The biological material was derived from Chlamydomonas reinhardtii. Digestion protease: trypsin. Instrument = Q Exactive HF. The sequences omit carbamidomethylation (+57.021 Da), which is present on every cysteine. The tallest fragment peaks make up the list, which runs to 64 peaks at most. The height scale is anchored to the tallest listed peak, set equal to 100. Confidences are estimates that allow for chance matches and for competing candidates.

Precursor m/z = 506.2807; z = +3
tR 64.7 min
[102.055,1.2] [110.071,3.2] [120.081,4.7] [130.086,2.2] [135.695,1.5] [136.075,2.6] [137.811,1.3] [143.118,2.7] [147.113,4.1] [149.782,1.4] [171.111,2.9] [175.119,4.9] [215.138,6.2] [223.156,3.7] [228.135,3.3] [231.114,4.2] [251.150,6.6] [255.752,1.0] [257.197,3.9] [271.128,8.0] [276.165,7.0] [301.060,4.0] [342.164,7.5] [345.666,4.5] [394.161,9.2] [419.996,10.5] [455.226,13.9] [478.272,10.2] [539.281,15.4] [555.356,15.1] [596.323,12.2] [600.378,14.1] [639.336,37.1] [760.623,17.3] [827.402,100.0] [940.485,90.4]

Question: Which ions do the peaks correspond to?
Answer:
- 175.12: y1 +R
- 276.17: y2 +T
- 827.40: y6
- 940.49: y7 +I
- 539.28: y8++ +H
- 171.11: b2 +VA
- 228.14: b3 +G
- 143.12: a2
- 223.16: int LH-CO
- 251.15: int LH
- 102.06: Imm-E
- 110.07: Imm-H
- 120.08: Imm-F

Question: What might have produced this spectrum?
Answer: {"VAGVLHIFQFETR": "99%"}

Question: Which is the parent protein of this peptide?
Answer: Uncharacterized protein (CHLRE_06g278125v5, A0A2K3DNX1), residues 519 to 531 (shared; other genes: 1).

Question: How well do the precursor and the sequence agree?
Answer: With a calculated m/z of 506.2805, the error comes to +0.3 ppm.

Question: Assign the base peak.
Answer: m/z 827.402 represents y6, namely the last 6 residues (FQFETR), charge 1+.